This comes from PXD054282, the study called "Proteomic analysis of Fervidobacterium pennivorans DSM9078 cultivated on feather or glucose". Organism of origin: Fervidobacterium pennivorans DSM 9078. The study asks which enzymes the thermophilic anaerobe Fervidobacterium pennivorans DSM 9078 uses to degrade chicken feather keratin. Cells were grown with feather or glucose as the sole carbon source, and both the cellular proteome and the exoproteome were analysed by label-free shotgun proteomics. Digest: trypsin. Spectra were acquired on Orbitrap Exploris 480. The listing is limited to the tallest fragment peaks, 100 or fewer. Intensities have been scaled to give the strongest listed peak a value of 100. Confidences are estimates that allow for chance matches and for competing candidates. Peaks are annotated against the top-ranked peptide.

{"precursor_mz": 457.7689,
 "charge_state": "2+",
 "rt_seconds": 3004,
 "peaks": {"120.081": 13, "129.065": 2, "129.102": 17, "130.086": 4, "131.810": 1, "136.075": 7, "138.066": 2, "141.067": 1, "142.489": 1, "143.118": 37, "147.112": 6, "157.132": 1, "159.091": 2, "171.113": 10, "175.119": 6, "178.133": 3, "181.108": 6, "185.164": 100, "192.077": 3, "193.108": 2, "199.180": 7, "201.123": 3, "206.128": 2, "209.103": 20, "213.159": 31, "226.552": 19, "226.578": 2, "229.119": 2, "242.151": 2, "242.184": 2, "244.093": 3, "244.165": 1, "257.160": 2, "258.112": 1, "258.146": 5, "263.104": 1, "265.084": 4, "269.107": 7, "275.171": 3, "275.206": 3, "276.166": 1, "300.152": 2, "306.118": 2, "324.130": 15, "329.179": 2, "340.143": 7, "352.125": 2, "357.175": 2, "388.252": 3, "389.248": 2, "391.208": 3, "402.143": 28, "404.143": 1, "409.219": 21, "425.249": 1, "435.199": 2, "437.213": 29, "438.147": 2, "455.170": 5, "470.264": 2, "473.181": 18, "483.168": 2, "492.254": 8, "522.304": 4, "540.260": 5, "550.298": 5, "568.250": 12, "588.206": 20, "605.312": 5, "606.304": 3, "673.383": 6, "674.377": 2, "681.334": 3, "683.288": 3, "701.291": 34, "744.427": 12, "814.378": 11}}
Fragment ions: 129.102 (y1-H2O), 130.086 (y1-NH3), 143.118 (a2), 147.112 (y1), 171.113 (b2), 242.151 (b3), 257.160 (y2-H2O), 258.146 (y2-NH3), 275.171 (y2), 388.252 (y3), 673.383 (y6), 744.427 (y7)
Rank 1: GIAGDLLQK (confidence 65%)